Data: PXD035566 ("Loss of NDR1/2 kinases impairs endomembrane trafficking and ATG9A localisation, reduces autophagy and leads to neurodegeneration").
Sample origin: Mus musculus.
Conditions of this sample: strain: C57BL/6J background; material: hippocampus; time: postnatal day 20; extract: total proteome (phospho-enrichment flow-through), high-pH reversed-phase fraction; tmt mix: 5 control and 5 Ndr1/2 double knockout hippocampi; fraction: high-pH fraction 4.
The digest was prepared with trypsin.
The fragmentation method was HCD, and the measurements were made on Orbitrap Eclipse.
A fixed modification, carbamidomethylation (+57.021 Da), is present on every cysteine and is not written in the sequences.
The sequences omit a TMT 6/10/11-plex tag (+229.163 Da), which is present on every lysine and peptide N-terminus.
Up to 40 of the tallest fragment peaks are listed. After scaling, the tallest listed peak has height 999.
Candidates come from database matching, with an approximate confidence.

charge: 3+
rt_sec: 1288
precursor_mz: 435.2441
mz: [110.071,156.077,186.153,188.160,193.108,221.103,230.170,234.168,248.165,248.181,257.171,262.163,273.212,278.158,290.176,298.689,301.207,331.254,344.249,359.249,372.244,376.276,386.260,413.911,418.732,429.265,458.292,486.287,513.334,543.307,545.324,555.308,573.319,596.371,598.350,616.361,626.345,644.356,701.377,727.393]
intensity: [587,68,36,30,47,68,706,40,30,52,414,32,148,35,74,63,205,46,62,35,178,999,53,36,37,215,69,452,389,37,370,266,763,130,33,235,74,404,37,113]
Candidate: AAGGSAM(ox)HK (prob. 0.99)
PTMs: oxidation on M7 | Molecular formula: C49[13C]8H96N14[15N]2O16S | Calculated monoisotopic mass: 1302.7120 Da | Precursor error: -1.2 ppm | Explained intensity: 89% | Backbone bonds with an ion: 8 of 8 | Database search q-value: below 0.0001 | Protein: MKIAA1232 protein (Dlg3, Q80TH1) | Taxon: Mus musculus
Peaks accounted for:
110.071  immonium H
230.170  intact tag
257.171  y(2)++
273.212  a(1)+
301.207  b(1)+
344.249  a(2)+
359.249  y(1)-NH3+
372.244  b(2)+
376.276  y(1)+
413.911  p-CH4SO+++
429.265  b(3)+
458.292  a(4)+
486.287  b(4)+
513.334  y(2)+
545.324  a(5)+
555.308  b(5)-H2O+
573.319  b(5)+
596.371  y(3)-CH4SO+
616.361  a(6)+
626.345  b(6)-H2O+
644.356  b(6)+
727.393  b(7)-CH4SO+